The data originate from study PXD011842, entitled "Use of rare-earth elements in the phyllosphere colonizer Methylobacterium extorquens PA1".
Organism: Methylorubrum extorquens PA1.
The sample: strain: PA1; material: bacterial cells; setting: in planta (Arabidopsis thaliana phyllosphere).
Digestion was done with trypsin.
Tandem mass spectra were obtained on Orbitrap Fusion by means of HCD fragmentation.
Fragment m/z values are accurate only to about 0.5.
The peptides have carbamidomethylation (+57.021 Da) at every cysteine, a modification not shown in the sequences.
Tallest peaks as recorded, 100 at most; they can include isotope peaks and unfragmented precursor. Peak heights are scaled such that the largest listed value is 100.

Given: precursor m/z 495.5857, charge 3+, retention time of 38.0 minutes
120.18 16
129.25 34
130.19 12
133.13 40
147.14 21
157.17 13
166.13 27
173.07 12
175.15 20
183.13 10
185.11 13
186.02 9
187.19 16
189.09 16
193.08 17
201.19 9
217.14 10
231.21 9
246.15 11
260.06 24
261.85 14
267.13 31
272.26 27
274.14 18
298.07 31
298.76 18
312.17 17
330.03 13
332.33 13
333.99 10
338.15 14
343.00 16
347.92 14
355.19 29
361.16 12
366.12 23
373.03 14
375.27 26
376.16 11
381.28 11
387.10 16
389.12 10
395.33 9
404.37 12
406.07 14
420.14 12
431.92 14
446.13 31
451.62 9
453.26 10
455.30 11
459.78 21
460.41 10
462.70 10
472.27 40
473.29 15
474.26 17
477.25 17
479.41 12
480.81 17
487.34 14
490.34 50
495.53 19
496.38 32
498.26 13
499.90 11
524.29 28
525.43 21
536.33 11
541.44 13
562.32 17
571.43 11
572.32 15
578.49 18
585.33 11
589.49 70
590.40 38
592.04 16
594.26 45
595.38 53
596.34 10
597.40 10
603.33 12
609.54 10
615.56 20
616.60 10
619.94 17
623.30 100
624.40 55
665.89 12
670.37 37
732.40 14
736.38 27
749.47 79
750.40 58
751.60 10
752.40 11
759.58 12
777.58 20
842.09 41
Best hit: AEHEGVLCVETIK
ID confidence: tentative, 50%
Alternative assignments: AEHEGVICVETIK [tentative, 50%]
Observed mass: 1483.735 Da
Fragment ions, taking the likeliest candidate:
147.14	y1
183.13	b2-H2O
201.19	b2
312.17	b6++
338.15	b3
375.27	y6++
431.92	y7++
490.34	y4
498.26	b9++
524.29	b5
571.43	y5-H2O
589.49	y5
623.30	b6
736.38	b7
749.47	y6